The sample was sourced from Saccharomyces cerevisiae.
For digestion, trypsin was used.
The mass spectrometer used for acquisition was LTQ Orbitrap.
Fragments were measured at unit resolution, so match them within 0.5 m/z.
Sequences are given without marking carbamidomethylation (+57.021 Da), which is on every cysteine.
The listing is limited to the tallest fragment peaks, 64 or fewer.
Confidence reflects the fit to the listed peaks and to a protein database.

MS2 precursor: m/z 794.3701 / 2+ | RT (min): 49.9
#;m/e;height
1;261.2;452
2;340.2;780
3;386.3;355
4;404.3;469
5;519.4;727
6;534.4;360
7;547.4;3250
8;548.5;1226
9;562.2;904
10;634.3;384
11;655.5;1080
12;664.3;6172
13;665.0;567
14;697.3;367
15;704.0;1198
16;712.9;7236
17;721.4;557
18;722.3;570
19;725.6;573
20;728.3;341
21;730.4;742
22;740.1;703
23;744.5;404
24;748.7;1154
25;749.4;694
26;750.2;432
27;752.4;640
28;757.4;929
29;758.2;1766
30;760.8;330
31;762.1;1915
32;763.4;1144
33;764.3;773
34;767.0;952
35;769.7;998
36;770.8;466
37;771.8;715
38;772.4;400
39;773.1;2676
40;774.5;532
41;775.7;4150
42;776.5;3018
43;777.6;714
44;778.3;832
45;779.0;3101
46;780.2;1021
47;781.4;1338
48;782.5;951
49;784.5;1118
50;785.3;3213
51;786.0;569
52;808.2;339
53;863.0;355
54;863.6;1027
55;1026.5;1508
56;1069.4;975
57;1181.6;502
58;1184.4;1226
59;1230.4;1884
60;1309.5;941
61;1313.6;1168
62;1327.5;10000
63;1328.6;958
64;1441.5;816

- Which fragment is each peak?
  y_3 +EKK	404.3
y_4 +D	519.4
y_5 +D	634.3
y_7 +GA	762.1
y_8 +T	863.6
y_9 +Y	1026.5
y_11 +GF	1230.4
y_12 +P	1327.5
y_12^2	664.3
y_13^2 +P	712.9
b_2 +YP	261.2
b_5 +PGF	562.2
b_10	1069.4
b_11 +D	1184.4
b_12 +E	1313.6
b_13 +K	1441.5
y_12-H2O	1309.5
y_12-H2O^2	655.5
y_13-H2O^2	704.0
b_3-H2O	340.2
b_7-H2O	808.2
a_5	534.4
a_6	697.3
precursor-H2O^2	785.3
y_12 M+1	1328.6

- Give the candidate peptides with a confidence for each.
  YPPGFYTGADDEKK [99%]

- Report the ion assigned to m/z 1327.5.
  At m/z 1327.5: y_12, corresponding to the last 12 residues (PGFYTGADDEKK), charge 1+.